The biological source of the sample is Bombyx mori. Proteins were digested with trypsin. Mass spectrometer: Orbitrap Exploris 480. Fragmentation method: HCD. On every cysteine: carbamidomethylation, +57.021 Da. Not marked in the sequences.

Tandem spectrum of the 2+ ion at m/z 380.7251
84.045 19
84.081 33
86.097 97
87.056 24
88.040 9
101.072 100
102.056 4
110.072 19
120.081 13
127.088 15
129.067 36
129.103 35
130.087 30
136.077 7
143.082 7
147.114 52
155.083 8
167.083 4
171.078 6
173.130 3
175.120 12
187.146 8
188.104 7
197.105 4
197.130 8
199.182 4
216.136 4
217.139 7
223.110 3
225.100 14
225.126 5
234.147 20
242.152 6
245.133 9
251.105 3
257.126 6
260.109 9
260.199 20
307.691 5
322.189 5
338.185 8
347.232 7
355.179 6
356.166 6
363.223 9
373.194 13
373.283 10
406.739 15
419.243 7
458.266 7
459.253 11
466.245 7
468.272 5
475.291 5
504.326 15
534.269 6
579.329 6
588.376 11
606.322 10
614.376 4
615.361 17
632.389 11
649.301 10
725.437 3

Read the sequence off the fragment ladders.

The precursor sits at m/z 380.7251 with charge 2+, so the neutral mass is 759.436 Da.

y ions: C-terminus first, starting mass water plus a proton (19.018):
y1 147.114: +128.096 = K
y2 260.199: +113.085 = L/I
y3 373.283: +113.084 = L/I
y4 504.326: +131.043 = M
y5 632.389: +128.063 = Q
Last y ion to whole peptide (MH+): 128.05 = maybe Q, or A + G; order not shown

b series | from N-terminus | start H+ (1.007):
b 129.067: +128.060 = maybe Q, or A + G; order not shown
b 257.126: +128.059 = Q

Partial sequence: <128.060>QMLLK. Each L may be isoleucine.

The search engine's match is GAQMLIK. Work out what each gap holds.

128.060 = GA (calculated 128.059)
Calculated mass 759.431 Da; observed 759.436 Da.

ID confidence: 0.98
Peaks accounted for: 147.11 y1+; 260.20 y2+; 373.28 y3+; 504.33 y4+; 632.39 y5+; 129.07 b2+; 257.13 b3+; 129.10 y1-H2O+; 130.09 y1-NH3+; 615.36 y5-NH3+; 101.07 a2+; 217.14 int ML-CO; 245.13 int ML; 260.11 int QM; 373.19 int QML; 84.05 imm Q-NH3; 84.08 imm K-NH3; 86.10 imm L/I
Further peaks fit a co-eluting peptide: NTLSHLQISK (3+), giving 234.15 y2+; 347.23 y3+; 475.29 y4+; 588.38 y5+; 725.44 y6+